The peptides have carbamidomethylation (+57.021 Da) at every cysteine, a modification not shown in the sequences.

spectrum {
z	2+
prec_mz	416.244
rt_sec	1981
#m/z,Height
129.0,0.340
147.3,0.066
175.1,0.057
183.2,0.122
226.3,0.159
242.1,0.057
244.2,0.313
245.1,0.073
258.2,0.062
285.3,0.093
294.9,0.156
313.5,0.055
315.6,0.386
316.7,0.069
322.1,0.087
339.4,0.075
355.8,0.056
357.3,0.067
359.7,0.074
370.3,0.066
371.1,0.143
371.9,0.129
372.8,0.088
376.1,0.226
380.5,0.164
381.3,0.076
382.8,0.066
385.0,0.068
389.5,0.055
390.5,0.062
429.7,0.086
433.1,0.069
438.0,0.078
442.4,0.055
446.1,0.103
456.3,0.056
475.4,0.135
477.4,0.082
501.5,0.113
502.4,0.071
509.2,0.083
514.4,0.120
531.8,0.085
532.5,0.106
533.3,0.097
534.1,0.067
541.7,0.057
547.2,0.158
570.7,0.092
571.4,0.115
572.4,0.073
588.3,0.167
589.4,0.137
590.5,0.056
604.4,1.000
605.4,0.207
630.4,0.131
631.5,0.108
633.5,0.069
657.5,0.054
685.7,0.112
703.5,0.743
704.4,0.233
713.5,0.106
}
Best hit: KVSCIPK (secure, 99%)
Mods: only the fixed ones | Matched intensity: 38% | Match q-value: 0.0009 | From protein: Aldo-keto reductase family 1 member A1 (AKR1A1, Q3ZCJ2) | Protein positions: 257-263 | Protein's organism: Bos taurus | Neutral mass: 830.473 Da | Order not fixed by the main ion series: S3-C4
Peak identities: 147.3: y(1) | 226.3: y(2)-H2O | 244.2: y(2) | 339.4: y(3)-H2O | 357.3: y(3) | 475.4: b(4) | 571.4: b(5)-NH3 | 588.3: b(5) | 604.4: y(5) | 605.4: y(5) 13C | 703.5: y(6) | 704.4: y(6) 13C

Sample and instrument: Origin (species): Bos taurus. The sample: material: brain cortex; health: healthy; treatment: adult (7-12 years). Enzymatic digestion was performed using trypsin. Mass spectrometer: LTQ Orbitrap. Fragmentation method: CID. The fragment scans are low resolution (about ±0.5 m/z).